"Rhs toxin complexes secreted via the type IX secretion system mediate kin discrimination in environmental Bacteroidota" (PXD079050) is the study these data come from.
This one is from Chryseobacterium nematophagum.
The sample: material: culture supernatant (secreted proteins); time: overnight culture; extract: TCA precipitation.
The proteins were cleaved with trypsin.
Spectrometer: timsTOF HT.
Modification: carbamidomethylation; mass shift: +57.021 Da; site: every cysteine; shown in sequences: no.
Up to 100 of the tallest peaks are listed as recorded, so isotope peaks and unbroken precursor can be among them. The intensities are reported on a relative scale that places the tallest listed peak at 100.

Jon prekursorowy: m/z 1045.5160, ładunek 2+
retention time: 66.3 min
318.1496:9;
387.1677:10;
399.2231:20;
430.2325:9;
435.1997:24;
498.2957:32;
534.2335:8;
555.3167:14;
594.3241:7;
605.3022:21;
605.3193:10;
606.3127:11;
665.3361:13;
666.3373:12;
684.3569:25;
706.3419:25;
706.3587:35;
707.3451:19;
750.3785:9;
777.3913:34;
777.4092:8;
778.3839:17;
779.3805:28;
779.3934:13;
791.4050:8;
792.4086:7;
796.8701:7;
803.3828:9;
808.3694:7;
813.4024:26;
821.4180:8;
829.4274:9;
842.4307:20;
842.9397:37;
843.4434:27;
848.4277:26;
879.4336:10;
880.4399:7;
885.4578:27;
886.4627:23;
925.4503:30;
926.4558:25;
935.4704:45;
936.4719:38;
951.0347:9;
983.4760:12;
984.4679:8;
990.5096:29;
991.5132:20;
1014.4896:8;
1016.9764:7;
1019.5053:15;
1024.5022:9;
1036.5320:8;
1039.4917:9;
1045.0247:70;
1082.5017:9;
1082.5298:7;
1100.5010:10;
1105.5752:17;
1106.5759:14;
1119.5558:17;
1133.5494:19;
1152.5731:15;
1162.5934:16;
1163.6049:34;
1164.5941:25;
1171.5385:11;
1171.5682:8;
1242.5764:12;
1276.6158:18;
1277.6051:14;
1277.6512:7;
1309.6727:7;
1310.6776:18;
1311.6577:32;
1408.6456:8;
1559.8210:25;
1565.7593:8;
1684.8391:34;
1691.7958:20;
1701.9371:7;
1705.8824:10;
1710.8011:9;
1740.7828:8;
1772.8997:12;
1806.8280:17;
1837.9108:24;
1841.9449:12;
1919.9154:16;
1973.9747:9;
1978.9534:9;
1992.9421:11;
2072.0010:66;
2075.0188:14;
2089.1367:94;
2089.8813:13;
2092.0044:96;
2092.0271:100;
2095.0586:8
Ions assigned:
m/z 1691.7958: y13
m/z 1806.8280: y14 +D
m/z 1919.9154: y15 +I
m/z 399.2231: b4
m/z 555.3167: b5 +R
m/z 684.3569: b6 +E
m/z 808.3694: b13^2+
m/z 1242.5764: y10-NH3
m/z 813.4024: b7-H2O
Peptide matches: {"GIIDREM[+15.9949]TYDEYLAEKK": 0.90}
Chemical formula: C91H144N22O32S | Theoretical neutral mass: 2089.0038 Da | Organism: Chryseobacterium nematophagum | Observed mass: 2089.017 Da
Another precursor seems to contribute: SMVSPYIFGGIGGLMFDAPK (2+, m/z 1044.02): b3 318.1496, y4 430.2325, b7 778.3839, y7 821.4180, b8 925.4503, y9 935.4704, b10 1039.4917, y11 1105.5752, b11 1152.5731, y12 1162.5934